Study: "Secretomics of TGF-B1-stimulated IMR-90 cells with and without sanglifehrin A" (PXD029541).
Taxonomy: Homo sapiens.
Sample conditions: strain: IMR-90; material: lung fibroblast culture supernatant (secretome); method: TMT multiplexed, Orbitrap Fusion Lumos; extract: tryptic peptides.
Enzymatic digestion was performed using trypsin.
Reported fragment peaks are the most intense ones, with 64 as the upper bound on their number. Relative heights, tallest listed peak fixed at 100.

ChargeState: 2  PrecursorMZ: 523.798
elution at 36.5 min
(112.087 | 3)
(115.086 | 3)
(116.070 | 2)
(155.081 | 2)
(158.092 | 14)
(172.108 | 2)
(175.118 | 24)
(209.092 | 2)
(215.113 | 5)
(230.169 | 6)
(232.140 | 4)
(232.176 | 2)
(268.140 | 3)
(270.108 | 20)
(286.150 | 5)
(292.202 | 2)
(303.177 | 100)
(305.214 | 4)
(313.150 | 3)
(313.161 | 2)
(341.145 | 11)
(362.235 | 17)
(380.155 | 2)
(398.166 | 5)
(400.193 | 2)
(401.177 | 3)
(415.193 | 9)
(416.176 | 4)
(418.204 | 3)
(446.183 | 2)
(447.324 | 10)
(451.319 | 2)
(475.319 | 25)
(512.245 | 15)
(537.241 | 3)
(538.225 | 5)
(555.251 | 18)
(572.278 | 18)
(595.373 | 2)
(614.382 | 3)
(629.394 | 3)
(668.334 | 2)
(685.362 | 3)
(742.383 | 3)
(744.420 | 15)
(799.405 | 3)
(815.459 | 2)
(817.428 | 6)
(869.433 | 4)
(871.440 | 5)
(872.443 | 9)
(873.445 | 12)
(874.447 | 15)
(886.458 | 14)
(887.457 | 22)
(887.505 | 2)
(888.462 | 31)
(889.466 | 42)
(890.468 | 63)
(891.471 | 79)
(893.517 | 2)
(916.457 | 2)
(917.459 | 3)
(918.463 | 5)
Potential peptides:
- [TMTpro]-GLPGDAGR: confident
Formula: C38[13C]7H76N12[15N]2O14
Calculated mass: 1045.5841 Da
Explained intensity: 44%
Cleavages seen: 6 of 7
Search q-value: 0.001
Taxon: Homo sapiens
Precursor neutral mass: 1045.581 Da
Residues the ladder does not order: P3-G4
Fragment ions:
(112.087 | 3) [immonium R-NH3]
(115.086 | 3) [n/a]
(116.070 | 2) [n/a]
(155.081 | 2) [n/a]
(158.092 | 14) [y1-NH3]
(172.108 | 2) [n/a]
(175.118 | 24) [y1]
(209.092 | 2) [n/a]
(215.113 | 5) [y2-NH3]
(230.169 | 6) [n/a]
(232.140 | 4) [y2]
(232.176 | 2) [n/a]
(268.140 | 3) [n/a]
(270.108 | 20) [int PGD]
(286.150 | 5) [y3-NH3]
(292.202 | 2) [n/a]
(303.177 | 100) [y3]
(305.214 | 4) [cleaved tag]
(313.150 | 3) [n/a]
(313.161 | 2) [n/a]
(341.145 | 11) [int PGDA]
(362.235 | 17) [b1]
(380.155 | 2) [n/a]
(398.166 | 5) [int PGDAG]
(400.193 | 2) [y4-H2O]
(401.177 | 3) [y4-NH3]
(415.193 | 9) [n/a]
(416.176 | 4) [n/a]
(418.204 | 3) [y4]
(446.183 | 2) [n/a]
(447.324 | 10) [a2]
(451.319 | 2) [n/a]
(475.319 | 25) [b2]
(512.245 | 15) [n/a]
(537.241 | 3) [n/a]
(538.225 | 5) [n/a]
(555.251 | 18) [y6-NH3]
(572.278 | 18) [y6]
(595.373 | 2) [n/a]
(614.382 | 3) [n/a]
(629.394 | 3) [b4]
(668.334 | 2) [y7-NH3]
(685.362 | 3) [y7]
(742.383 | 3) [n/a]
(744.420 | 15) [b5]
(799.405 | 3) [n/a]
(815.459 | 2) [b6]
(817.428 | 6) [n/a]
(869.433 | 4) [n/a]
(871.440 | 5) [n/a]
(872.443 | 9) [n/a]
(873.445 | 12) [n/a]
(874.447 | 15) [n/a]
(886.458 | 14) [n/a]
(887.457 | 22) [n/a]
(887.505 | 2) [n/a]
(888.462 | 31) [n/a]
(889.466 | 42) [n/a]
(890.468 | 63) [n/a]
(891.471 | 79) [n/a]
(893.517 | 2) [n/a]
(916.457 | 2) [n/a]
(917.459 | 3) [n/a]
(918.463 | 5) [n/a]